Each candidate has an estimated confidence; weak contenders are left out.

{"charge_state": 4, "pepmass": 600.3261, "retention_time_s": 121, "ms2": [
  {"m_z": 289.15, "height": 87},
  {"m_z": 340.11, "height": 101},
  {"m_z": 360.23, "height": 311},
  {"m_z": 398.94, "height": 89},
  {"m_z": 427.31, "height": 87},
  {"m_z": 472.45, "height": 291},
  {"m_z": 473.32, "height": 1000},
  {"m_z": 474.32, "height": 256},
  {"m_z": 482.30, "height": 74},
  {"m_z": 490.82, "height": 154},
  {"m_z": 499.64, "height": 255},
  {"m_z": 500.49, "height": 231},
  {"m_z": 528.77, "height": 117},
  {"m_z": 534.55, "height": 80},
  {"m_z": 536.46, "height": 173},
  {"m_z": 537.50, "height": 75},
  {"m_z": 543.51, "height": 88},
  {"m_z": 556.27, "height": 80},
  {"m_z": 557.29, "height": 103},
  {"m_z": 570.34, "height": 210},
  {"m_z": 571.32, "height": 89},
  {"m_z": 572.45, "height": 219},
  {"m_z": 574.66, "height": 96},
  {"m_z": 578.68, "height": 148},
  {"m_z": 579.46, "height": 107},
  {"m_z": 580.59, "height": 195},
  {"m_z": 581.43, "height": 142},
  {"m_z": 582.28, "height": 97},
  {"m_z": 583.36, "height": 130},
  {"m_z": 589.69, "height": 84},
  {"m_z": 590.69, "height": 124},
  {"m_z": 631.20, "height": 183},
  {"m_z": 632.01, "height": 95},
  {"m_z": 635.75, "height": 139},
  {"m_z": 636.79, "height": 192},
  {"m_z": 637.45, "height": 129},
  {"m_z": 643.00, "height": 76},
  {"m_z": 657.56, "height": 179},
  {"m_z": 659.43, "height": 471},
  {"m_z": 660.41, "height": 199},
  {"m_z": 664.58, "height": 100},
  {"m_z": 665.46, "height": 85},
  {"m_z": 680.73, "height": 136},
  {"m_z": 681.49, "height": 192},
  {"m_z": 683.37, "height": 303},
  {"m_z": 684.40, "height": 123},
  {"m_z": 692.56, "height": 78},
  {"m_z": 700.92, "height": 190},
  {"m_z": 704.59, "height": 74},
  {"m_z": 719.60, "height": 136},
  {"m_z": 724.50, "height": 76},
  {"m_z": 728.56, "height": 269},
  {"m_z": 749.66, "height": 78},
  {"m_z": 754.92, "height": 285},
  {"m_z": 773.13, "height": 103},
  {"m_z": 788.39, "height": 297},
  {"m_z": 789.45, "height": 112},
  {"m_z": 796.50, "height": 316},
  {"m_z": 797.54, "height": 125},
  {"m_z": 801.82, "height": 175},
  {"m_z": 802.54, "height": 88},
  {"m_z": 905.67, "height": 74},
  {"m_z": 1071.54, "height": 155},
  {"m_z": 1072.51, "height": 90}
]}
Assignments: 289.15: y3 +AAK, 360.23: y4 +A, 473.32: y5 +L, 572.45: y6 +V, 659.43: y7 +S, 788.39: y8 +E, 543.51: y11 2+ +SPL, 664.58: y13 2+ +LE, 728.56: y14 2+ +Q, 570.34: b6, 683.37: b7 +L, 796.50: b8 +L, 1071.54: b10 +M(+15.99)Q, 657.56: b12 2+ +LE, 700.92: b13 2+ +S, 749.66: b14 2+ +P, 482.30: b5-NH3, 474.32: y5 isotope, 571.32: b6 isotope, 660.41: y7 isotope, 684.40: b7 isotope, 789.45: y8 isotope, 797.54: b8 isotope, 1072.51: b10 isotope
Shortlist:
* IAQADALLM(+15.99)QLESPLESVLAAAK - 0.99
PTMs: oxidation on M9; Intensity explained: 50%; Backbone bonds with an ion: 14 of 22; Observed mass: 2397.275 Da

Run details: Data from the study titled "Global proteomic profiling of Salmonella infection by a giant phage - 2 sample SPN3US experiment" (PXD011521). Proteolysis was carried out with trypsin. Mass spectrometer: LTQ Orbitrap Velos. Expect fragment mass errors of up to 0.5 m/z.